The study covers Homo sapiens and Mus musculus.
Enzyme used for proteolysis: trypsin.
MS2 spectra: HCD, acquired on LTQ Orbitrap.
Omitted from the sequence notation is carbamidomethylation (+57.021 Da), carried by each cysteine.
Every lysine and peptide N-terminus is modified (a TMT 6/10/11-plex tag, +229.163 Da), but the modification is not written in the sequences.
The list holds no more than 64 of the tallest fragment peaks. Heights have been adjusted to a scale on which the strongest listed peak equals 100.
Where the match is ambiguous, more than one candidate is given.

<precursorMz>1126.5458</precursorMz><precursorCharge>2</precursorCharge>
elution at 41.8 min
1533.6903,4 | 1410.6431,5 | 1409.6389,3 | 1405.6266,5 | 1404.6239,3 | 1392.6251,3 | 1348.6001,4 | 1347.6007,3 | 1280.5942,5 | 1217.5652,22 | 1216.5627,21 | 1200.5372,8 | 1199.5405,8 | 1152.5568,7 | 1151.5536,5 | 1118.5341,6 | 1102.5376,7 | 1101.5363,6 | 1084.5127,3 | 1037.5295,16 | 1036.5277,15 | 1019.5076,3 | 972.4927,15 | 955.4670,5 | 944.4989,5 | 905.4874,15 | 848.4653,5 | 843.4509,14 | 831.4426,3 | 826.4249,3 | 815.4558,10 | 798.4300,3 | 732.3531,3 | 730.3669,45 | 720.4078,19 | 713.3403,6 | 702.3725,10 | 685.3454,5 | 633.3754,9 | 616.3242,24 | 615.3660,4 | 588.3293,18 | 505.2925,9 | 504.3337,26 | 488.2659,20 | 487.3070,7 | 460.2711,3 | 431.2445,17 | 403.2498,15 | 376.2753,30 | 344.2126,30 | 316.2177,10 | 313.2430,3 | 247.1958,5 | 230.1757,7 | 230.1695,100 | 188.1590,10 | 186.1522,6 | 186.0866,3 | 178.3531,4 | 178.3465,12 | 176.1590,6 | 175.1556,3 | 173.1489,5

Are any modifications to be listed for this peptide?
Nope.

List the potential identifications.
NSGQNLEEDMGQSEQK (prob. 99%)

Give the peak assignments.
376.2753 [y1], 504.3337 [y2], 633.3754 [y3], 720.4078 [y4], 848.4653 [y5], 905.4874 [y6], 1036.5277 [y7], 1151.5536 [y8], 1280.5942 [y9], 1409.6389 [y10], 344.2126 [b1], 431.2445 [b2], 488.2659 [b3], 616.3242 [b4], 730.3669 [b5], 843.4509 [b6], 972.4927 [b7], 1101.5363 [b8], 1216.5627 [b9], 1347.6007 [b10], 1404.6239 [b11], 487.3070 [y2-NH3], 615.3660 [y3-H2O], 831.4426 [y5-NH3], 1019.5076 [y7-NH3], 1392.6251 [y10-NH3], 713.3403 [b5-NH3], 826.4249 [b6-NH3], 955.4670 [b7-NH3], 1084.5127 [b8-NH3], 1199.5405 [b9-NH3], 316.2177 [a1], 403.2498 [a2], 460.2711 [a3], 588.3293 [a4], 702.3725 [a5], 815.4558 [a6], 944.4989 [a7], 186.0866 [int GQ], 230.1695 [whole tag], 1037.5295 [y7 isotope], 1102.5376 [b8 isotope], 1152.5568 [y8 isotope], 1200.5372 [b9-NH3 isotope], 1217.5652 [b9 isotope], 1348.6001 [b10 isotope], 1405.6266 [b11 isotope], 1410.6431 [y10 isotope]